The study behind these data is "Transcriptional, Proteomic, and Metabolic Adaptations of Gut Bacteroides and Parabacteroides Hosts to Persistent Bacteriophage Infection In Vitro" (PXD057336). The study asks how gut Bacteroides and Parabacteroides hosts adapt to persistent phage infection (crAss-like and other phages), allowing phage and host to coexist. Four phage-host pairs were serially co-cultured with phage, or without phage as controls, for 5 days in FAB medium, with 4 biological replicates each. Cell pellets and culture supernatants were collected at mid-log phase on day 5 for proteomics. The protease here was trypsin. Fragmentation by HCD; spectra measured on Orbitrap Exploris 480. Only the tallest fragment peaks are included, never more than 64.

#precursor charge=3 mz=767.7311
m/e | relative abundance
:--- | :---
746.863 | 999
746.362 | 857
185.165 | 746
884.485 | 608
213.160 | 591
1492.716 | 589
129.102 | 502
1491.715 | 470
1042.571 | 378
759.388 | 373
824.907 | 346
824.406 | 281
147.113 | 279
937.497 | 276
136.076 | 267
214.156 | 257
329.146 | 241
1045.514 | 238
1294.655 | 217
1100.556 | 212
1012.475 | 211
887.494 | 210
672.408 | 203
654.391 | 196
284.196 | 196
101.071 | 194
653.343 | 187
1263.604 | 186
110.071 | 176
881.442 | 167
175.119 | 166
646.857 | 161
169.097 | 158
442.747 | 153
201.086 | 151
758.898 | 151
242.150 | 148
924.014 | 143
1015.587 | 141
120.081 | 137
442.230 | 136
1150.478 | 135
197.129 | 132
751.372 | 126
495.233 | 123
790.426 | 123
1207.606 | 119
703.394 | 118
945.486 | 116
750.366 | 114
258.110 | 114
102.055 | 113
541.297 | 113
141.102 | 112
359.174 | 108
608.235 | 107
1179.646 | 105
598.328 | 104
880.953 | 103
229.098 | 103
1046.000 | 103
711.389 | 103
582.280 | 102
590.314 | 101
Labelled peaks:
- 101.071: imm Q
- 102.055: imm E
- 129.102: y1-H2O
- 136.076: imm Y
- 147.113: y1
- 185.165: a2
- 213.160: b2
- 284.196: b3
- 329.146: int AEQ
- 442.230: int LAEQ
- 442.747: y8(2+)
- 541.297: b5
- 608.235: int PMYSE
- 654.391: b6
- 672.408: y6
- 746.362: y13(2+)
- 746.863: y13(2+)+i
- 824.406: y15(2+)
- 824.907: y15(2+)+i
- 880.953: y16(2+)
- 884.485: y8
- 1100.556: y10
- 1491.715: y13
- 1492.716: y13+i
Suggested sequence: VLAEQIGVPMYSEPDSKNPVK (99%)
Mods: none | Formula: C102H165N25O33S | Calculated mass: 2300.1722 Da | Precursor error: -0.3 ppm | Intensity explained: 57% | Bond coverage: 9 of 20 | Species: Bacteroides intestinalis | Order taken from the database: V1-L2, E4-Q5, G7-V8, P9-Y11, S12-E13, P14-D15, S16-V20